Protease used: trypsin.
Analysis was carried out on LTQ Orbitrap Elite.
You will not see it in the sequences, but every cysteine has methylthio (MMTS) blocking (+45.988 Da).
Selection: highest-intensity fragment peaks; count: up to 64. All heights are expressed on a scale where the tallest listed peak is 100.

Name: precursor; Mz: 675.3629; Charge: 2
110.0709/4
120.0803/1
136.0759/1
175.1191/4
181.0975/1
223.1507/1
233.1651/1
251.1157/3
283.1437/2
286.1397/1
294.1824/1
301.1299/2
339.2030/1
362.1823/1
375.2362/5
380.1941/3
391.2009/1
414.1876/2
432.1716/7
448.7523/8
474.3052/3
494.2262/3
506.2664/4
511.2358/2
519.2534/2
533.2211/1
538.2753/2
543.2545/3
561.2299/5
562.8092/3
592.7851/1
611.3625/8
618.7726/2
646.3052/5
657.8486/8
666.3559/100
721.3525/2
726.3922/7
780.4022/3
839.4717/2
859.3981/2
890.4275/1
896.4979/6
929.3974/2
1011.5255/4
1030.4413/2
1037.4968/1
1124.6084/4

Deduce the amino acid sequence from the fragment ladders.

Precursor neutral mass is 1348.711 Da (m/z 675.3629, charge state 2+).

Reading from the C-terminal end, the y series starts at water plus a proton (19.018):
y1 175.1191: +156.1013 = R
y3 375.2362: +200.1171 = maybe L/I + S, or T + V; order not shown
y4 474.3052: +99.0690 = V
y5 611.3625: +137.0573 = H
y6 726.3922: +115.0297 = D
y7 839.4717: +113.0795 = L/I
y8 896.4979: +57.0262 = G
y9 1011.5255: +115.0276 = D
y10 1124.6084: +113.0829 = L/I
Spacing between the final y ion and MH+: 225.11 = maybe P + Q; order not shown

Sequence with mass gaps: {225.11}LDGLDHV{200.1171}R. I and L are not distinguished.

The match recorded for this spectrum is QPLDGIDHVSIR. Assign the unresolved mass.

Gap 225.11 -> QP (225.111)
Gap 200.1171 -> SI (200.116)
Calculated mass 1348.710 Da; observed 1348.711 Da.

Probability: 99%
Matched peaks:
| m/z | ion |
|---|---|
| 666.3559 | prec-H2O++ |
| 448.7523 | y8++ |
| 611.3625 | y5 |
| 726.3922 | y6 |
| 896.4979 | y8 |
| 375.2362 | y3 |
| 1124.6084 | y10 |
| 1011.5255 | y9 |
| 506.2664 | y9++ |
| 175.1191 | y1 |
| 110.0709 | H immonium |
| 494.2262 | b5-NH3 |
| 474.3052 | y4 |
| 562.8092 | y10++ |
| 721.3525 | b7-H2O |
| 859.3981 | b8-NH3 |
| 839.4717 | y7 |
| 286.1397 | internal LDG |
| 339.2030 | b3 |